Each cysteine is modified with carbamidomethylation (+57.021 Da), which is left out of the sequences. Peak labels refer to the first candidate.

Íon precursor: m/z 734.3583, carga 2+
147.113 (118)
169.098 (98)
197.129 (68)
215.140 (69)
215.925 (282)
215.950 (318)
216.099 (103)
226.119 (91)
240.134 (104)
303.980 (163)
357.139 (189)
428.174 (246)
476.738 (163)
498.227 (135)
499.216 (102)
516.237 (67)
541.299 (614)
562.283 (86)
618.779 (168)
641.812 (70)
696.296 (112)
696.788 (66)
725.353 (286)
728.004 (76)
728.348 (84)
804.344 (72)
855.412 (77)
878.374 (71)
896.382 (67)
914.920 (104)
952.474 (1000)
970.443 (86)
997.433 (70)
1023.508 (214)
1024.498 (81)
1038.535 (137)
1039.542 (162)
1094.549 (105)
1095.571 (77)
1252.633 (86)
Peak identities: {"y1 +K": 147.113, "y5": 541.299, "y9": 855.412, "y10 +P": 952.474, "y10 2+": 476.738, "y11 +A": 1023.508, "y12 +A": 1094.549, "y14 +SA": 1252.633, "b2 +QS": 216.099, "b6": 516.237, "b4-NH3": 357.139, "b5-NH3": 428.174, "b6-H2O": 498.227, "b6-NH3": 499.216, "parent-H2O 2+": 725.353, "int. AP": 169.098, "int. APG": 226.119, "int. AAP": 240.134}
Sequence: QSSAAAPGDAAPPAEK
Assignment confidence: 90%
Modifications: none; Elemental formula: C61H98N18O24; Mass error: +1.3 ppm; Explained intensity: 60%; Cleavages seen: 7 of 15; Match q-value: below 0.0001; Protein match: Serine/threonine-protein phosphatase 1 regulatory subunit 10 (PPP1R10, E1BF96); Residues: 246-261; Residues the ladder does not order: Q1-S2, S3-A4, G8-A11, P12-E15

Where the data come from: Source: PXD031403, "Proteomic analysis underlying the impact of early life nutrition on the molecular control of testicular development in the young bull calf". The sample derives from Bos taurus. Conditions of this sample: material: testes parenchyma. The protease here was trypsin. Setup: Q Exactive, HCD.